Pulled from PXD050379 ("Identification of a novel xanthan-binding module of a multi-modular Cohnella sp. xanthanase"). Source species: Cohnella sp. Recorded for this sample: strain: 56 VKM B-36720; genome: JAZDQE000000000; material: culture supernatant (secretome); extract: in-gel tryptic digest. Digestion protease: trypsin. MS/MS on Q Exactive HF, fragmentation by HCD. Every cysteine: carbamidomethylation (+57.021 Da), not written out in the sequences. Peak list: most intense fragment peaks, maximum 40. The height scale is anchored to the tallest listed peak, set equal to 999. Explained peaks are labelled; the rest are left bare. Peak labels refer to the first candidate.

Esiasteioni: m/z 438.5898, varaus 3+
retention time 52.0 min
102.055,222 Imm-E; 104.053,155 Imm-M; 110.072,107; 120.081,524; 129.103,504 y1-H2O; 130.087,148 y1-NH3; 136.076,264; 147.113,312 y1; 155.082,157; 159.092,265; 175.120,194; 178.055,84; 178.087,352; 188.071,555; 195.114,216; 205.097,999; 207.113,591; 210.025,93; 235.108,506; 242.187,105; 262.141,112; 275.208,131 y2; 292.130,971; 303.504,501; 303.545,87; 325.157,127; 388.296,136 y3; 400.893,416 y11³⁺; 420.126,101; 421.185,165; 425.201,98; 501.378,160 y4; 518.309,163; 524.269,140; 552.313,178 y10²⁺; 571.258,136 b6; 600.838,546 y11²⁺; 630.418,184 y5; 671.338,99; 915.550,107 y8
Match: IPGMDGLEILKK
Estimated confidence: 0.99
Other contenders: n/a
Modified residues: none | Molecular formula: C59H104N14O17S | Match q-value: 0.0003 | Protein: Response regulator (KB449_28260, A0ABT6TSF4) | Observed mass: 1312.748 Da